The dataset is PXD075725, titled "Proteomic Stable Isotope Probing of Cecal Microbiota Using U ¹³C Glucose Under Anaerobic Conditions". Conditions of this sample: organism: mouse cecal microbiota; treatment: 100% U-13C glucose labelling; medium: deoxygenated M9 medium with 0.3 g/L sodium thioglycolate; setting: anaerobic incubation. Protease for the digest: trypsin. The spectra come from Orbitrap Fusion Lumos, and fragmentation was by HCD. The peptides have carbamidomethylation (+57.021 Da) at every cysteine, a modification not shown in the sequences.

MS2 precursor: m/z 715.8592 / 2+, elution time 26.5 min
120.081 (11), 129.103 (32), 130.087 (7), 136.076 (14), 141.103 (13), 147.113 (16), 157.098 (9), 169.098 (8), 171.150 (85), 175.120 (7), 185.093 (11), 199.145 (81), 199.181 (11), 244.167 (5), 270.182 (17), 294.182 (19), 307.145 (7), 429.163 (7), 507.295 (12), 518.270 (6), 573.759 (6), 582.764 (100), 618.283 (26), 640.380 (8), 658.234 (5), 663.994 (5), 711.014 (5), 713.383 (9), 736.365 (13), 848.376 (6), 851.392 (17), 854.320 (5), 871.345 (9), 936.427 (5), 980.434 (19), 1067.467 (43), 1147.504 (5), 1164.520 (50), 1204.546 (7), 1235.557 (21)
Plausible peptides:
#1 IIGEGLTEENAER	0.90
Chemical formula: C59H99N17O24; Theoretical neutral mass: 1429.7049 Da; Precursor error: -0.7 ppm; Share of listed intensity explained: 8%; Bonds covered: 4 of 12; Measured neutral mass: 1429.704 Da
Marked peaks: y1 = 175.120; a2 = 199.181; y5 = 618.283; y7 = 848.376; y11 = 1204.546